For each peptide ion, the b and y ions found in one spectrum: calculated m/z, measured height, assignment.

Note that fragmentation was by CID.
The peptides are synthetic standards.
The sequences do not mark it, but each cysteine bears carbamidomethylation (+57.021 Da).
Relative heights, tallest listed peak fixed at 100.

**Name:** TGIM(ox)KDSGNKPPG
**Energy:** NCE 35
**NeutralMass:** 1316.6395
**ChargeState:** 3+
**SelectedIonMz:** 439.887
# mass/charge, Relative, Ion
159.0764, 13, b2
173.0921, 8, y2
256.6450, 2, y5++
270.1448, 29, y3
272.1605, 8, b3
285.1557, 3, y6++
328.6718, 5, y7++
331.6625, 11, b6++
375.1786, 13, b7++
386.1852, 6, y8++
398.2398, 12, y4
403.6893, 6, b8++
419.1959, 23, b4
450.2327, 10, y9++
460.7108, 3, b9++
512.2827, 14, y5
523.7504, 100, y10++
524.7582, 70, b10++
547.2908, 3, b5
569.3042, 24, y6
573.2846, 9, b11++
580.2924, 72, y11++
608.8032, 59, y12++
621.8110, 1, b12++
656.3362, 10, y7
662.3178, 4, b6
749.3498, 2, b7
771.3632, 4, y8
899.4581, 1, y9

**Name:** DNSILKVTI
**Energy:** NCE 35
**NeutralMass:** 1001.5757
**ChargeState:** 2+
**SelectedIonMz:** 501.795
# mass/charge, Relative, Ion
230.0771, 26, b2
230.6601, 3, y4++
233.1496, 36, y2
317.1092, 14, b3
332.2180, 12, y3
385.7240, 1, b7++
387.2602, 7, y7++
430.1932, 25, b4
436.2478, 48, b8++
444.2816, 4, y8++
460.3130, 36, y4
543.2773, 22, b5
573.3970, 100, y5
671.3723, 13, b6
686.4811, 30, y6
770.4407, 55, b7
773.5131, 39, y7
871.4883, 77, b8

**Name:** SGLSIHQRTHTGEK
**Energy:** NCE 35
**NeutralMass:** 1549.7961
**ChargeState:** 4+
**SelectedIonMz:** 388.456
# mass/charge, Relative, Ion
145.0608, 9, b2
147.1128, 2, y1
217.6159, 1, y4++
258.1448, 4, b3
298.1635, 1, b6++
327.5139, 1, b9+++
333.1768, 1, y3
345.1768, 2, b4
362.1928, 2, b7++
365.1881, 7, y9+++
373.2002, 4, b10+++
402.8828, 9, y10+++
414.7198, 2, y7++
425.8899, 18, b12+++
431.8935, 99, y11+++
434.2245, 3, y4
440.2434, 1, b8++
458.2609, 3, b5
469.5881, 77, y12+++
478.7491, 7, y8++
488.5953, 100, y13+++
490.7672, 2, b9++
547.2785, 6, y9++
559.2967, 2, b10++
603.8206, 3, y10++
638.3312, 2, b12++
647.3365, 9, y11++

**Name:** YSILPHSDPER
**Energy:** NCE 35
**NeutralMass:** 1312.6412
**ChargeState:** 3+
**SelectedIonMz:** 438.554
# mass/charge, Relative, Ion
175.1190, 1, y1
251.1026, 20, b2
356.1949, 2, b6++
364.1867, 2, b3
370.6697, 6, y6++
401.2143, 8, y3
419.1961, 34, y7++
457.2243, 2, b8++
475.7382, 16, y8++
477.2708, 2, b4
532.2802, 100, y9++
575.7962, 47, y10++
603.2733, 3, y5
837.3849, 3, y7

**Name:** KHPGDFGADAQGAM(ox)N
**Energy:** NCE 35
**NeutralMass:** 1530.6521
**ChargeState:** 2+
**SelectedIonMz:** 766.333
# mass/charge, Relative, Ion
266.1612, 15, b2
280.0962, 13, y2
408.1548, 11, y4
420.2354, 2, b4
535.2623, 34, b5
536.2133, 12, y5
562.7596, 4, b11++
591.2703, 2, b12++
607.2504, 33, y6
626.7889, 25, b13++
682.3307, 16, b6
700.3066, 100, b14++
702.2859, 6, y14++
722.2774, 8, y7
739.3522, 6, b7
793.3145, 2, y8
810.3893, 16, b8
850.3359, 11, y9
925.4163, 56, b9
996.4534, 24, b10
997.4044, 44, y10
1112.4313, 2, y11
1124.5120, 48, b11
1169.4528, 2, y12
1181.5334, 8, b12
1252.5706, 25, b13
1266.5055, 68, y13

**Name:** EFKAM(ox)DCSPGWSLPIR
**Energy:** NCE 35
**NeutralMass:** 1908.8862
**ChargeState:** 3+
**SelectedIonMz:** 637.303
# mass/charge, Relative, Ion
249.6736, 2, y4++
277.1183, 1, b2
369.6600, 3, b6++
385.2558, 41, y3
386.2292, 15, y6++
405.2133, 1, b3
463.2664, 100, y8++
476.2504, 2, b4
493.1913, 8, b8++
498.3398, 23, y4
506.7823, 17, y9++
541.7177, 6, b9++
570.2285, 8, b10++
585.3719, 79, y5
586.7977, 32, y10++
623.2858, 13, b5
663.2681, 23, b11++
706.7841, 7, b12++
717.8289, 3, y12++
738.3127, 5, b6
753.3474, 5, y13++
763.3262, 15, b13++
771.4512, 13, y6
811.8525, 3, b14++
817.3949, 10, y14++
828.4727, 13, y7
868.3945, 4, b15++
890.9291, 22, y15++
898.3433, 4, b7
925.5254, 29, y8
985.3754, 18, b8
1012.5574, 4, y9
1139.4496, 2, b10